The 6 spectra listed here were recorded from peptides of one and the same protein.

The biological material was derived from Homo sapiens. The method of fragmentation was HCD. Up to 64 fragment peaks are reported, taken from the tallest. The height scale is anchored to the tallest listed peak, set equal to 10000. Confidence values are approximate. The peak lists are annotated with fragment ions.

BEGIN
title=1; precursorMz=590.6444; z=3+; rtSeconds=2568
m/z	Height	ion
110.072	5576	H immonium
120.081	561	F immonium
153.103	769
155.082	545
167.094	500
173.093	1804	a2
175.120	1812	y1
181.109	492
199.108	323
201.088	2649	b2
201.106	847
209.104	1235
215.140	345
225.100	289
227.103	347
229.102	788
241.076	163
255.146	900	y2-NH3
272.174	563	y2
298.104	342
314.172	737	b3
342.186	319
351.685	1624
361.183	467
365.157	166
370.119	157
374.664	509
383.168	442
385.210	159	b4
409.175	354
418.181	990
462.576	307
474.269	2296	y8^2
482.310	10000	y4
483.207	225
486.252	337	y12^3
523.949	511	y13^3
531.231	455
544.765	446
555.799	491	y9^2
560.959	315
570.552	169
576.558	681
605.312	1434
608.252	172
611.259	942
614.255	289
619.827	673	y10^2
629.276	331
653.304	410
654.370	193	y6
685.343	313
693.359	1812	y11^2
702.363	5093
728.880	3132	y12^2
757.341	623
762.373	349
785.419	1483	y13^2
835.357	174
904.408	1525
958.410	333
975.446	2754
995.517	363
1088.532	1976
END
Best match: AEIAFQYRHGDPIPR (0.99)

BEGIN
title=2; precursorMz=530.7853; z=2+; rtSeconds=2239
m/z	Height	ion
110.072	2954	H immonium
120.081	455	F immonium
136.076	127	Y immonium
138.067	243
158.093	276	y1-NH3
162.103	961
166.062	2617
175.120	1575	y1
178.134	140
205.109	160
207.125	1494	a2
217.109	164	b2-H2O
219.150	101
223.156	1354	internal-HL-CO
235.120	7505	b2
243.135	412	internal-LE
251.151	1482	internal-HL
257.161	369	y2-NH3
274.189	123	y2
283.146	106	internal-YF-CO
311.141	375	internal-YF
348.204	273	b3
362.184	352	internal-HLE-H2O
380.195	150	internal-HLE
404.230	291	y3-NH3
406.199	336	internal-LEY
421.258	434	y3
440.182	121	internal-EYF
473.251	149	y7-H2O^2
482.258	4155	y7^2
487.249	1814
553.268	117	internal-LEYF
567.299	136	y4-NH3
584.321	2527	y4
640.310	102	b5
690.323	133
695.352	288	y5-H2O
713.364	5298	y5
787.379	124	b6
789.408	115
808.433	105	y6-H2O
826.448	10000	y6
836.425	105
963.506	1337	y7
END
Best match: PHLEYFVR (0.99)

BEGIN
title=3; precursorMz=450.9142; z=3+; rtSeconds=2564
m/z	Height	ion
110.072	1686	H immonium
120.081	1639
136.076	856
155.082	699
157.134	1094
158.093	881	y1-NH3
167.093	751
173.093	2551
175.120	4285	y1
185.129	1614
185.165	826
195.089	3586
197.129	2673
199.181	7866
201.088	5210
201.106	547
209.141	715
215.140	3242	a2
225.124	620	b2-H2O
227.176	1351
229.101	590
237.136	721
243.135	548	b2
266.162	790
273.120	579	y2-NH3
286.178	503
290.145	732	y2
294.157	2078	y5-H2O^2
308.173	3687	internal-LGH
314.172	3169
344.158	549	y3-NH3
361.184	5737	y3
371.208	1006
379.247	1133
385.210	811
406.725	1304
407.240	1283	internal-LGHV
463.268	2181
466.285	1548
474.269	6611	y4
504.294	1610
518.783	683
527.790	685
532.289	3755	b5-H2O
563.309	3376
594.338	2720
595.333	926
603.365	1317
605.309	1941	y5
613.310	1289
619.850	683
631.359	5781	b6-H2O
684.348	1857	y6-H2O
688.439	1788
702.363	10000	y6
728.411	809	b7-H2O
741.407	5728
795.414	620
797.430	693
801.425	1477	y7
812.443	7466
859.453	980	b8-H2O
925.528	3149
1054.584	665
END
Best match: ELLGHVPMLADR (0.99)

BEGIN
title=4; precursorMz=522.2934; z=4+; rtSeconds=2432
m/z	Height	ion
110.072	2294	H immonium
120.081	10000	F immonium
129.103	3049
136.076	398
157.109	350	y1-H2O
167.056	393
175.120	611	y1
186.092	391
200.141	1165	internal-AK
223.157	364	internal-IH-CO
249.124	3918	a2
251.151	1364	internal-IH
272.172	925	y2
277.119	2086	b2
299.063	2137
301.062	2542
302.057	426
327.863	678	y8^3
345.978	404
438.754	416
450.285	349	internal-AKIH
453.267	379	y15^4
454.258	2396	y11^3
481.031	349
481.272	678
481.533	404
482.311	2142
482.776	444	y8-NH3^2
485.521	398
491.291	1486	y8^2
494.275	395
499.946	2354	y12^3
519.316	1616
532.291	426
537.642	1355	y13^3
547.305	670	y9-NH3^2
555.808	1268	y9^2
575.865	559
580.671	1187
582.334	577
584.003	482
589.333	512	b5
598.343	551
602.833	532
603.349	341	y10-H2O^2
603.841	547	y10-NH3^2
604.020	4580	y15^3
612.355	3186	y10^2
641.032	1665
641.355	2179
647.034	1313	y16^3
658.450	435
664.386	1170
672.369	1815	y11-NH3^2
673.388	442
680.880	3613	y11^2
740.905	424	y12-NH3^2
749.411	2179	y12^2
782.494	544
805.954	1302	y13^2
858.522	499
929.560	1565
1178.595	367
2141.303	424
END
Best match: FEAKIHHLETRPAQRPR (0.99)

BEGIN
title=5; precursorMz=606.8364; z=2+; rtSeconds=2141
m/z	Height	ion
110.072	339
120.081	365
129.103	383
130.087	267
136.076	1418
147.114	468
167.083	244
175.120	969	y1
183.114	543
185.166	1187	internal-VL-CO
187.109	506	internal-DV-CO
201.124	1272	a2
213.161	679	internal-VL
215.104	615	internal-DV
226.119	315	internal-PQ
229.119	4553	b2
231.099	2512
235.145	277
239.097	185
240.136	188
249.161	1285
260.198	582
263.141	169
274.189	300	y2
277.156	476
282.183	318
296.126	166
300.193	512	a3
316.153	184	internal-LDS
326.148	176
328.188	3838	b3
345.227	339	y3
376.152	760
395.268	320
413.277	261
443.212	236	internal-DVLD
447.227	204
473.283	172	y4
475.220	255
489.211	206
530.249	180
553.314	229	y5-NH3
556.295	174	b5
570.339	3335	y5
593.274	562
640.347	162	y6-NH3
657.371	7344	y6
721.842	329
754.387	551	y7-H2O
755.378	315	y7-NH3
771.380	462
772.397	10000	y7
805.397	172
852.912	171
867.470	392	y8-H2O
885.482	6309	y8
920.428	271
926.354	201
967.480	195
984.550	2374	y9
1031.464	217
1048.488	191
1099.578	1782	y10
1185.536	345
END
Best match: IDVLDSPQAVR (0.99)

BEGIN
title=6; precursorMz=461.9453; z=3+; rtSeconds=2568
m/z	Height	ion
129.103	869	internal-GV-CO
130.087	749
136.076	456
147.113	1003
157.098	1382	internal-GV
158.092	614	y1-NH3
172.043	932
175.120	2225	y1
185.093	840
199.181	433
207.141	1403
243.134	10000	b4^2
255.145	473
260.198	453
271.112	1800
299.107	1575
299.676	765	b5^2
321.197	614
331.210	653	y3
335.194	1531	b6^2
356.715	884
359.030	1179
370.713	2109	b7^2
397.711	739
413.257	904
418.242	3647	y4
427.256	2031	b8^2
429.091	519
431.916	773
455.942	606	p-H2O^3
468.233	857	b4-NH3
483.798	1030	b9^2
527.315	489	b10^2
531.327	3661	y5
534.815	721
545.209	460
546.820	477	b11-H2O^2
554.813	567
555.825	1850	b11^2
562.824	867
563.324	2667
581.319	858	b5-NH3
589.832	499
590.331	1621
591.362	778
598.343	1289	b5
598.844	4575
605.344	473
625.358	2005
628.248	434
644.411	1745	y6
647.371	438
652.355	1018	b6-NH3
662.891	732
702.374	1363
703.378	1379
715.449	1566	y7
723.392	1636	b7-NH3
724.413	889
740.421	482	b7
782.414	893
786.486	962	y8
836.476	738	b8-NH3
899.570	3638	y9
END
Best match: RRGDLAALLSGVR (0.99)

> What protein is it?
Tyrosine 3-monooxygenase (TH, P07101).

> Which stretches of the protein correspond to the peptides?
FEAKIHHLETRPAQRPR (137-153), PHLEYFVR (157-164), RRGDLAALLSGVR (168-180), AEIAFQYRHGDPIPR (238-252), ELLGHVPMLADR (362-373), IDVLDSPQAVR (497-507).

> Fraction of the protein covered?
The protein has 528 residues and they cover 76 of them (14%).